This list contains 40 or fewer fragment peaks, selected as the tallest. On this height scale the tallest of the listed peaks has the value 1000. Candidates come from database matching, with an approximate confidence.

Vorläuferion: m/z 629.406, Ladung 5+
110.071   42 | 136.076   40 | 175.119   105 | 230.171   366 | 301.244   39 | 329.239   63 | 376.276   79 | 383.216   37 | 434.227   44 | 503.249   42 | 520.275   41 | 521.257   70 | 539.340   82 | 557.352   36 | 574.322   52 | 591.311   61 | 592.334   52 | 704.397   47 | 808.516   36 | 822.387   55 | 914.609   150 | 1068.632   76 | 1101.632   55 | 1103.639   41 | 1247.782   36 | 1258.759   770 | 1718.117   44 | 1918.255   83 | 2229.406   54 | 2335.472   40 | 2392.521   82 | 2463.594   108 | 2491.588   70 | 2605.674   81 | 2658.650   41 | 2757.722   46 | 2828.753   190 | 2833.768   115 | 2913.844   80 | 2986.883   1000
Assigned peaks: 376.276 = y1 +K[TMT6plex], 539.340 = y2 +Y, 808.516 = y5 +GVL, 1068.632 = y7 +PY, 2229.406 = y13, 329.239 = b1 +[TMT6plex]-V, 914.609 = b4 +LK[TMT6plex]D, 1247.782 = b7 +VYA, 1718.117 = b9 +LK[TMT6plex], 2392.521 = b13, 2491.588 = b14 +V, 301.244 = a1, 2463.594 = a14, 136.076 = immonium Y, 230.171 = whole tag
Interpretation: [TMT6plex]-VLK[TMT6plex]DVYALK[TMT6plex]K[TMT6plex]PYGVLYK[TMT6plex] (99%)
Modified residues: a TMT 6/10/11-plex tag on the N-terminus, a TMT 6/10/11-plex tag on K3, a TMT 6/10/11-plex tag on K9, a TMT 6/10/11-plex tag on K10 and a TMT 6/10/11-plex tag on K17
Molecular formula: C138[13C]20H257N26[15N]5O33
Monoisotopic mass: 3141.9908 Da
Share of listed intensity explained: 29%
Bonds covered: 10 of 16
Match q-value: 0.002
Protein: Ribosome production factor 2 homolog (RPF2, Q9H7B2)
Position in protein: 48-64
Species: Homo sapiens

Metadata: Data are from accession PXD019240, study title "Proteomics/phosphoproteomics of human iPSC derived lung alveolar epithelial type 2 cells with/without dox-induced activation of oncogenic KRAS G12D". Biological source: Homo sapiens. The sample: strain: iPSC line with NKX2-1 GFP and SFTPC tdTomato reporters; material: iPSC-derived alveolar epithelial type 2 cells; genotype: doxycycline-inducible KRAS G12D in AAVS1; extract: whole proteome; tmt mix: doxycycline vs vehicle. Digestion was done with trypsin. Mass spectrometer: Q Exactive HF-X. These are deconvoluted peaks, so an ion of higher charge, the precursor included, can appear at its 1+ m/z.